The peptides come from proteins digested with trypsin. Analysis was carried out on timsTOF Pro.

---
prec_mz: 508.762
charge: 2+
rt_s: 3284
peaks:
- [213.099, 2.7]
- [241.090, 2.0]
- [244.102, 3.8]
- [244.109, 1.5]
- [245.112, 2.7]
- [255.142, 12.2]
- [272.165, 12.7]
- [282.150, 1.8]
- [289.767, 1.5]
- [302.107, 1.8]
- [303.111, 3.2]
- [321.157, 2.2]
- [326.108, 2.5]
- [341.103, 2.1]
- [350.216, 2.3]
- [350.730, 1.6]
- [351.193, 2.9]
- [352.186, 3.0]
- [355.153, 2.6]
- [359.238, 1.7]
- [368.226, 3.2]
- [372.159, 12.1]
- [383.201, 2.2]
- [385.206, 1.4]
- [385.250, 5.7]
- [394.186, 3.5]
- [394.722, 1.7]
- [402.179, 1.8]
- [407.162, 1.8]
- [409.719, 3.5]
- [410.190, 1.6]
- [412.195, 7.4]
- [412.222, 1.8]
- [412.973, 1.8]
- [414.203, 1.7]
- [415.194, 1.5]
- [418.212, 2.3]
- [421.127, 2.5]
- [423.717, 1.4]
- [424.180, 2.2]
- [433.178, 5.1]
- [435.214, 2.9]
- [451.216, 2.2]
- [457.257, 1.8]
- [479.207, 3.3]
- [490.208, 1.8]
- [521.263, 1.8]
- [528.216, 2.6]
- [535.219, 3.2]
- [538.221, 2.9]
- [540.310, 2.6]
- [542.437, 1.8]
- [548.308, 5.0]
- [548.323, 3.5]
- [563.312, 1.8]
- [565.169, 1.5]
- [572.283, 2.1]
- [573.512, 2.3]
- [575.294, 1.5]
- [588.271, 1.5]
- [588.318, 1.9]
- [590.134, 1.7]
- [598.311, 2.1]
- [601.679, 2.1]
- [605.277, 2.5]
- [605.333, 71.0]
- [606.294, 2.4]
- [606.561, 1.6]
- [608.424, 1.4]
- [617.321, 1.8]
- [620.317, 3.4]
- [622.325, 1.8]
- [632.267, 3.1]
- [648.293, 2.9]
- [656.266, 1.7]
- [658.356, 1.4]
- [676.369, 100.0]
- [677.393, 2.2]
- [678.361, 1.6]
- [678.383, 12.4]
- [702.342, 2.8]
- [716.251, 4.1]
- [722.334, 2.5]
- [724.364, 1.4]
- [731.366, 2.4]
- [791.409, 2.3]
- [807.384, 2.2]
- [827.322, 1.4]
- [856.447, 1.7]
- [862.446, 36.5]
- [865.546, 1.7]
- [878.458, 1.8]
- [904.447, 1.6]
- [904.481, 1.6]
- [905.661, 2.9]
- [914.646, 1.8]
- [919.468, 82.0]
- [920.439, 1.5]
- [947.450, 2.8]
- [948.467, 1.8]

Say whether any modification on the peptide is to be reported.
No, none to report.

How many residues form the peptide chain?
Peptide length = 9 residues.

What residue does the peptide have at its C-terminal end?
Arginine [R].

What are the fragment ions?
255.142 is y2-NH3+, 272.165 is y2+, 368.226 is y3-NH3+, 372.159 is internal GWAG, 385.250 is y3+, 394.186 is b4-H2O+, 412.195 is b4+, 548.308 is y4+, 605.333 is y5+, 676.369 is y6+, 862.446 is y7+, 919.468 is y8+

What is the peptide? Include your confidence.
PGWAGYLPR [very high, 99%]